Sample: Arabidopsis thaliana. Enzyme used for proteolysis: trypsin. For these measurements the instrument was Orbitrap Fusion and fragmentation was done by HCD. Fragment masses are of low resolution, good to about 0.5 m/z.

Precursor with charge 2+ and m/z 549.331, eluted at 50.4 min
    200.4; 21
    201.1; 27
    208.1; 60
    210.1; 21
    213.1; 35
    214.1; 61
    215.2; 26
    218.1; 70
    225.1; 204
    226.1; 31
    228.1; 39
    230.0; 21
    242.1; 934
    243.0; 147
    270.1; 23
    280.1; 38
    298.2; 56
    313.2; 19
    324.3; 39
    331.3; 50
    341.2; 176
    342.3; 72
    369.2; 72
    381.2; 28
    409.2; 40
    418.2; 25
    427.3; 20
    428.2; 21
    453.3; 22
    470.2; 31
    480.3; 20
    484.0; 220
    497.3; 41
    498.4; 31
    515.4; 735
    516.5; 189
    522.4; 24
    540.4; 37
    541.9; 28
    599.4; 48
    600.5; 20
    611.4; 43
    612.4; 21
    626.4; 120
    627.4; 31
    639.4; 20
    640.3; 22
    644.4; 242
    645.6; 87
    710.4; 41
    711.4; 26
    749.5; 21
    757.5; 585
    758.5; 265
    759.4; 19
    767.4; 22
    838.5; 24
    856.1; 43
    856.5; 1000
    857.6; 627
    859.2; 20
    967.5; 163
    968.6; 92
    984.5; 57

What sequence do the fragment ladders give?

Precursor record: m/z 549.331 | charge 2+ | neutral mass 1096.647 Da.

y ions, from the C-terminus, starting at water plus a proton (19.018):
y2 218.1: +199.1 = a gap that may be A + K/Q (this step gives no order)
y3 331.3: +113.2 = L/I
y5 515.4: +184.1 = a gap that may be A + L/I, or P + S (this step gives no order)
y6 644.4: +129.0 = E
y7 757.5: +113.1 = L/I
y8 856.5: +99.0 = V
y9 984.5: +128.0 = K/Q
Going from the last y ion to the whole peptide (MH+): 113.2 = L/I

For the b series, read from the N-terminus and start from a proton (1.007):
b2 242.1: +241.1 = a gap that may be K/Q + L/I (this step gives no order)
b3 341.2: +99.1 = V
b(n) 767.4: +426.2 = residues not identified by this step
Gap between the last b ion and the whole peptide (MH+, less water): 312.2 = tentatively R + R

So far the sequence reads L(K/Q)VLE[184.1]L[199.1], with masses in place of the unread parts. Any L could be I.

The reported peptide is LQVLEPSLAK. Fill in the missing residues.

184.1 Da is PS, whose residues add up to 184.085.
199.1 Da is AK, whose residues add up to 199.132.
Total: 1096.649 Da calculated, 1096.647 Da from the precursor.

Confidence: 0.99
What each peak is: 218.1 is y2, 331.3 is y3, 515.4 is y5, 644.4 is y6, 757.5 is y7, 856.5 is y8, 984.5 is y9, 242.1 is b2, 341.2 is b3, 767.4 is b7, 201.1 is y2-NH3, 497.3 is y5-H2O, 626.4 is y6-H2O, 838.5 is y8-H2O, 967.5 is y9-NH3, 484.0 is y9-H2O 2+, 225.1 is b2-NH3, 324.3 is b3-NH3, 749.5 is b7-H2O, 214.1 is a2, 540.4 is prec-H2O 2+, 516.5 is y5 isotope, 645.6 is y6 isotope, 758.5 is y7 isotope, 857.6 is y8 isotope, 968.6 is y9-NH3 isotope